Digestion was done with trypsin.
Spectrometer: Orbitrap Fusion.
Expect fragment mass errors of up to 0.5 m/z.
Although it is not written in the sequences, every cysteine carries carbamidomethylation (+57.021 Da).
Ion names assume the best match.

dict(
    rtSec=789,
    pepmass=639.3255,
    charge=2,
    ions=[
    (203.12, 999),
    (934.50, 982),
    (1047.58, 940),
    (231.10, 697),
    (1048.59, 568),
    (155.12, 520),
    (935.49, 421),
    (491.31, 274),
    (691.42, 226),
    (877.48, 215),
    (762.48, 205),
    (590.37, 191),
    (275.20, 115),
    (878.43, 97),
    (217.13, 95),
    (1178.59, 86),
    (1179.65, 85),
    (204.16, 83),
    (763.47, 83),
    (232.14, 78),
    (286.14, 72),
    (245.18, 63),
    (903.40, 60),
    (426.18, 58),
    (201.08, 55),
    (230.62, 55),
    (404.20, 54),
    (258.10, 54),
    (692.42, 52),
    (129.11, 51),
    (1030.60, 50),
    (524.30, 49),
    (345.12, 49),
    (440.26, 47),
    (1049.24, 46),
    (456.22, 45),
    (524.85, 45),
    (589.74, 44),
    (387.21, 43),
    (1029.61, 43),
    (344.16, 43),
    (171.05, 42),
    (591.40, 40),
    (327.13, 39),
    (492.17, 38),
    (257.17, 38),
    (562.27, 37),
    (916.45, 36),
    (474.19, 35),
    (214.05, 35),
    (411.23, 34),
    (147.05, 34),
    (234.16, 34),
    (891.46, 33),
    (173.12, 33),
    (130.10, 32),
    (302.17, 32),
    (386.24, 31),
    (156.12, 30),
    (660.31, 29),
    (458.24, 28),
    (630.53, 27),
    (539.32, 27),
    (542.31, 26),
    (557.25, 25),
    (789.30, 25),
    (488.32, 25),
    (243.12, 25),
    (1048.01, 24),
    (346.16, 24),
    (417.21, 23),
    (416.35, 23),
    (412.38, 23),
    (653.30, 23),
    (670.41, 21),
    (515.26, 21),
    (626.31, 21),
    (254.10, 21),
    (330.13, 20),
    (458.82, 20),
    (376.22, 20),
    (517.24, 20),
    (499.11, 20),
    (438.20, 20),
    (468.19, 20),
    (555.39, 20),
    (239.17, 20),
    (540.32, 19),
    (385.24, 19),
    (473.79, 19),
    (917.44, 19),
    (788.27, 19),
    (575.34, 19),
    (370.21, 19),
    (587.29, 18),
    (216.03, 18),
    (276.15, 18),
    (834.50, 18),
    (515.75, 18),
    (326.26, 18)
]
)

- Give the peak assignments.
  275.20  y2 +QK
404.20  y3 +E
491.31  y4 +S
590.37  y5 +V
691.42  y6 +T
762.48  y7 +A
877.48  y8 +D
934.50  y9 +G
1047.58  y10 +L
524.30  y10++
1178.59  y11 +M
231.10  b2 +VM
344.16  b3 +L
587.29  b6 +GDA
129.11  y1-H2O
257.17  y2-H2O
386.24  y3-H2O
387.21  y3-NH3
916.45  y9-H2O
1029.61  y10-H2O
1030.60  y10-NH3
326.26  b3-H2O
670.41  b7-H2O
203.12  a2
488.32  a5
492.17  y4 13C
591.40  y5 13C
692.42  y6 13C
763.47  y7 13C
878.43  y8 13C
935.49  y9 13C

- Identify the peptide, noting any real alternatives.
  VMLGDATVSEQK
Probability: 99%
Other possibilities: none